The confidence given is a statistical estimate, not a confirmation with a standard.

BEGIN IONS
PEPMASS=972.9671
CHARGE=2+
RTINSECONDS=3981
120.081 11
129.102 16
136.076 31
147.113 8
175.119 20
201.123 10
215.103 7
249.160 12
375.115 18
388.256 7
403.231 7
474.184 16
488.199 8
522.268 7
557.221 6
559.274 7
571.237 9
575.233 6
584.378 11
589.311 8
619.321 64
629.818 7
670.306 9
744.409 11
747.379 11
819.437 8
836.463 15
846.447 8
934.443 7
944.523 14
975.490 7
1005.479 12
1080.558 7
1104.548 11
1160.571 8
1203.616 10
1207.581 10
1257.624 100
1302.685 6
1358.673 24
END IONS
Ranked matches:
  VDGSDITPGQEVSAWIDR 99%
Mods: none
Molecular formula: C83H129N23O31
Theoretical neutral mass: 1943.9225 Da
Intensity explained: 42%
Cleavages seen: 11 of 17
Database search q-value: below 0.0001
Neutral mass: 1943.920 Da
Residues the ladder does not order: V1-D2, G3-D5, G9-Q10, S13-A14, I16-D17
Ion assignments:
175.119,y1
215.103,b2
375.115,internal-DGSD
403.231,y3
474.184,b5
589.311,y4
670.306,b7-H2O
747.379,y6
846.447,y7
975.490,y8
1160.571,y10
1257.624,y11
1358.673,y12

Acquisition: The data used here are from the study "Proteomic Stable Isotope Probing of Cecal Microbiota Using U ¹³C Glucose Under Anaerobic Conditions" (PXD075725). Experimental condition: organism: mouse cecal microbiota; treatment: 100% U-13C glucose labelling; medium: deoxygenated M9 medium with 0.3 g/L sodium thioglycolate; setting: anaerobic incubation. Enzyme: trypsin. MS2 spectra: HCD, acquired on Orbitrap Fusion Lumos.